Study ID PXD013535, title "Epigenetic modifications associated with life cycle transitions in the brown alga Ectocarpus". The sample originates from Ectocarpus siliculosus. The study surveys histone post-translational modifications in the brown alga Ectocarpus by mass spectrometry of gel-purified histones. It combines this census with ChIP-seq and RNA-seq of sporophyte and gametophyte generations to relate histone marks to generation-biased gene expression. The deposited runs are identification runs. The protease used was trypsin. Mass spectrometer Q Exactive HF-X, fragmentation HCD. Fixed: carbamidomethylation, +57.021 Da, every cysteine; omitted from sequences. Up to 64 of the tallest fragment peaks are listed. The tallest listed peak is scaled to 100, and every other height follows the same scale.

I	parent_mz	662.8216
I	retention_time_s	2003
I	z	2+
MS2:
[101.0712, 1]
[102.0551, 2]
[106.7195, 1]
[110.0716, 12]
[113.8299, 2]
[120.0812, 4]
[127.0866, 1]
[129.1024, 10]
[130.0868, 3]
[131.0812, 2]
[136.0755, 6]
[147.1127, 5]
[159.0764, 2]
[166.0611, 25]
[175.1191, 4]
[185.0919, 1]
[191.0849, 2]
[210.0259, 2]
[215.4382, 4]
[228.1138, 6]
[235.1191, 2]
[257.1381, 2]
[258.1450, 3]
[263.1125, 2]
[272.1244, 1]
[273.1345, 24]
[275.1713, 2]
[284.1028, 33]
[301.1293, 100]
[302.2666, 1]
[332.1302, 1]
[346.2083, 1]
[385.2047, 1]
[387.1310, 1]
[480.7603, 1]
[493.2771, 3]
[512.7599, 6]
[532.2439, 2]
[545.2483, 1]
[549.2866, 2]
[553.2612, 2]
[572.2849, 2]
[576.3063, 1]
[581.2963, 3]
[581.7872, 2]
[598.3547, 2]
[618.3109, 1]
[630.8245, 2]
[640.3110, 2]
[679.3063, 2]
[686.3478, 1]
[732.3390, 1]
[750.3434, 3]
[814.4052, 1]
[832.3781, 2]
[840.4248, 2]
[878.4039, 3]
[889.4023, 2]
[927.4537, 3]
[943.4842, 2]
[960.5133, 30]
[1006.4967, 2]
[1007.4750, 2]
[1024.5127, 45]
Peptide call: YHPSSIM(ox)FAQK (confident)
Mods: oxidation on M7
Molecular formula: C60H89N15O17S
Monoisotopic mass: 1323.6282 Da
Matched intensity: 69%
Cleavages seen: 8 of 10
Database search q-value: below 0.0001
Protein match: Uncharacterized protein (Esi_0099_0098, D8LUC9)
Taxon: Ectocarpus siliculosus
Measured neutral mass: 1323.629 Da
Peak assignments: 101.0712 [Q immonium]; 110.0716 [H immonium]; 120.0812 [F immonium]; 129.1024 [y1-H2O]; 130.0868 [y1-NH3]; 136.0755 [Y immonium]; 147.1127 [y1]; 185.0919 [int. PS]; 235.1191 [int. HP]; 258.1450 [y2-NH3]; 272.1244 [int. PSS]; 273.1345 [a2]; 275.1713 [y2]; 301.1293 [b2]; 346.2083 [y3]; 385.2047 [int. PSSI]; 480.7603 [y9-CH4SO^2]; 493.2771 [y4]; 512.7599 [y9^2]; 532.2439 [int. PSSIM(ox)]; 572.2849 [y10-H2O^2]; 630.8245 [precursor-CH4SO^2]; 640.3110 [y5]; 840.4248 [y7]; 927.4537 [y8]; 960.5133 [y9-CH4SO]; 1006.4967 [y9-H2O]; 1024.5127 [y9]